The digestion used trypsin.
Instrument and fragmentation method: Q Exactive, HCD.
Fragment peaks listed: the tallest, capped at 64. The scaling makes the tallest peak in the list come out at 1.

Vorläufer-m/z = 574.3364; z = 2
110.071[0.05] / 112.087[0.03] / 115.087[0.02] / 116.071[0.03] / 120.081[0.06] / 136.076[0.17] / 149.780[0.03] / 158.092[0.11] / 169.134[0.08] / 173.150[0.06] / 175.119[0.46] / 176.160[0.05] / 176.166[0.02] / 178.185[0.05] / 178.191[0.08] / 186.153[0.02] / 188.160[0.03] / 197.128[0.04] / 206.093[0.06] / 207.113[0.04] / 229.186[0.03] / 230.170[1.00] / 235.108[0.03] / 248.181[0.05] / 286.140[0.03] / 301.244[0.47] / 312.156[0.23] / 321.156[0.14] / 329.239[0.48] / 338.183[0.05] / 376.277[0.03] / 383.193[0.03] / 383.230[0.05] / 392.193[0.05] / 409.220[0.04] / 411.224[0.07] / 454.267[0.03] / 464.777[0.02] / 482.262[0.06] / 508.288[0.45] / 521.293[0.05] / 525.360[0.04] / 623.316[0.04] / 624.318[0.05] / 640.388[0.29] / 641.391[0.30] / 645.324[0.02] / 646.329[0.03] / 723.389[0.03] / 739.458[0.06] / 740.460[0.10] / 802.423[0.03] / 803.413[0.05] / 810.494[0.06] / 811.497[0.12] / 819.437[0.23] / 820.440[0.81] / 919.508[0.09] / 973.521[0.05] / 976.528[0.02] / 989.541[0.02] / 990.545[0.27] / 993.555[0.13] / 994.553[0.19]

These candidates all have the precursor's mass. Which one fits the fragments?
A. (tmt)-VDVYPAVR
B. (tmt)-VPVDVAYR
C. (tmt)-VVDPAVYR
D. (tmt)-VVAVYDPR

It's B: (tmt)-VPVDVAYR. Matches (b and y ions) = 3 for A, 11 for B, 7 for C and 3 for D.

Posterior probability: 99%
Assigned peaks:
230.170,tag ion
329.239,b(1)
301.244,a(1)
175.119,y(1)
508.288,y(4)
640.388,b(4)
312.156,internal-PVD
819.437,y(7)
136.076,immonium Y
321.156,y(2)-17
158.092,y(1)-17
169.134,internal-PV-28
411.224,internal-PVDV
482.262,internal-PVDVA
739.458,b(5)
810.494,b(6)
338.183,y(2)
392.193,y(3)-17
409.220,y(3)
623.316,y(5)
525.360,b(3)
197.128,internal-PV
207.113,internal-AY-28
286.140,internal-DVA
235.108,internal-AY
112.087,immonium R-17
645.324,internal-PVDVAY